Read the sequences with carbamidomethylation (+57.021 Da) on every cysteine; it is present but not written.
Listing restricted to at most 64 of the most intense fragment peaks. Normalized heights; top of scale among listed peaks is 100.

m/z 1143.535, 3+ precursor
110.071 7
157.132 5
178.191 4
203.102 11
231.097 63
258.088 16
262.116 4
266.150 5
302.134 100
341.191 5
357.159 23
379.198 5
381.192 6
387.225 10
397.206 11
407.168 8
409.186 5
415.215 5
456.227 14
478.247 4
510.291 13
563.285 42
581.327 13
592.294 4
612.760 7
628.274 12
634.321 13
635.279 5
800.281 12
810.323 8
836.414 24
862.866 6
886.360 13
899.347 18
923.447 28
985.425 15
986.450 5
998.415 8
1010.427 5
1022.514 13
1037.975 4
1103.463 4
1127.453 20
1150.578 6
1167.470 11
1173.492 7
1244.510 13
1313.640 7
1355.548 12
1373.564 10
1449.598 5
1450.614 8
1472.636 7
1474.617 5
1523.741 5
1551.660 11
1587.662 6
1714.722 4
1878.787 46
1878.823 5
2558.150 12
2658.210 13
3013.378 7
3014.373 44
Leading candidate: TEAIPCVVGDEEVWTSDVRYQASPFNHGHK 0.90
PTMs: only the fixed ones
Formula: C150H222N42O49S
Calculated mass: 3427.5892 Da
Matched intensity: 45%
Cleavages seen: 9 of 29
Peak labels:
| m/z | ion |
|---|---|
| 341.191 | y3 |
| 478.247 | y4 |
| 592.294 | y5 |
| 836.414 | y7 |
| 923.447 | y8 |
| 2658.210 | y23 |
| 3014.373 | y26 |
| 231.097 | b2 |
| 302.134 | b3 |
| 415.215 | b4 |
| 1523.741 | y13-NH3 |
| 397.206 | b4-H2O |
| 203.102 | a2 |
| 387.225 | a4 |
| 357.159 | int. PCV |
| 456.227 | int. PCVV |
| 628.274 | int. PCVVGD |
| 110.071 | immonium H |

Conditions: Proteins were cut into peptides with trypsin. Run on Orbitrap Fusion Lumos.